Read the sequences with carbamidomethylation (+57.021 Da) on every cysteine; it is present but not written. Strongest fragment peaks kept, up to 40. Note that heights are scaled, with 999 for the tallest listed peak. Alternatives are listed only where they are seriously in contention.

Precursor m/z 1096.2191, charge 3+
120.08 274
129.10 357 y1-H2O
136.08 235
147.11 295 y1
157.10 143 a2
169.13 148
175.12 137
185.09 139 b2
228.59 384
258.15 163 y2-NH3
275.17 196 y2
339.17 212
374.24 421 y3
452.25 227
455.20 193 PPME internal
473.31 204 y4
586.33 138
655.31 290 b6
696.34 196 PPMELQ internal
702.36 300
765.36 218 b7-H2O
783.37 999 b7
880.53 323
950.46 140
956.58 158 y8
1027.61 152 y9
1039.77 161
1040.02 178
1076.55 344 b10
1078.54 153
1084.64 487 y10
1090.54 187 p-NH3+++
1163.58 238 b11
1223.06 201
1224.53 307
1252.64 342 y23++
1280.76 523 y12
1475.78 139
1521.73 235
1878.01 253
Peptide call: SPPMELQPPVSPQQSECNPVGALQELVVQK (confidence 0.90)
PTMs: only the fixed ones; Chemical formula: C142H232N38O47S2; Calculated mass: 3285.6373 Da; Error: -0.6 ppm; Bonds covered: 13 of 29; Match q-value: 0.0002; Protein: RISC-loading complex subunit TARBP2 (TARBP2, Q15633); Species: Homo sapiens; Order not fixed by the main ion series: S1-P2, P3-L6, P8-V10, P12-N18, P19-V20, L23-L26

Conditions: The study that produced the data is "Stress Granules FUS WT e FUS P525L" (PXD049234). This one is from Homo sapiens. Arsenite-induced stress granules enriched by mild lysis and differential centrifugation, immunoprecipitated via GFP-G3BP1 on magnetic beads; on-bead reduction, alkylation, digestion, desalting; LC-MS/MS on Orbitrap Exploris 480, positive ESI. Proteins were subjected to digestion with trypsin. Setup: Orbitrap Exploris 480, HCD.